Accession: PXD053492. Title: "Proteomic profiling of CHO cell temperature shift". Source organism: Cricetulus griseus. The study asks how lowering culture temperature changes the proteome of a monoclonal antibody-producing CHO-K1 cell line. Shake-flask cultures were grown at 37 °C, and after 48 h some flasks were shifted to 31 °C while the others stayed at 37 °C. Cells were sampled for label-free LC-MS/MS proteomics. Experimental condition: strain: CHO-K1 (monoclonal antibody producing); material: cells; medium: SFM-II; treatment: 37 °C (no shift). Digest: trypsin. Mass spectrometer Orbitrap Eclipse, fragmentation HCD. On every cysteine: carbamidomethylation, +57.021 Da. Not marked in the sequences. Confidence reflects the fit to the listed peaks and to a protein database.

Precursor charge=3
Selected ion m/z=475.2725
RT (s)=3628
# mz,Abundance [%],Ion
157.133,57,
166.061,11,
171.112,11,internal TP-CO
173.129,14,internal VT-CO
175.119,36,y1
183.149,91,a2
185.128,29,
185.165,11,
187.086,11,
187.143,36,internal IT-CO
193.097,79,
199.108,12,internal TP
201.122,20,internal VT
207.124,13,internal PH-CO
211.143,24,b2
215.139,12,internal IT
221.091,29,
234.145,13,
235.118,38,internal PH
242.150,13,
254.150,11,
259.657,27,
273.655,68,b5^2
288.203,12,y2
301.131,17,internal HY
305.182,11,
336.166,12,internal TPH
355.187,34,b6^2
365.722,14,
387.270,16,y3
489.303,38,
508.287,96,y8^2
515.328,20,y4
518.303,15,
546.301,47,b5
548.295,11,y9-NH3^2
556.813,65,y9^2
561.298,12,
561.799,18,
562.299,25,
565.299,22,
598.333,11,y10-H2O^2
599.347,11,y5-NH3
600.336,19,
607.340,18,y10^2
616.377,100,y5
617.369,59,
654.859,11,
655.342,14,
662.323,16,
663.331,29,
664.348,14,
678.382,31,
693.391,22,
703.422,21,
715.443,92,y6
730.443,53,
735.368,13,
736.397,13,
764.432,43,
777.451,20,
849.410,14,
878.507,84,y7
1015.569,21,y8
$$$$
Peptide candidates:
* PITPHYVTQVIR (confidence 99%)
Precursor mass error: -1.9 ppm | Share of listed intensity explained: 55% | Bond coverage: 10 of 11 | Neutral mass: 1422.796 Da | Cleavage: one end was not made by the enzyme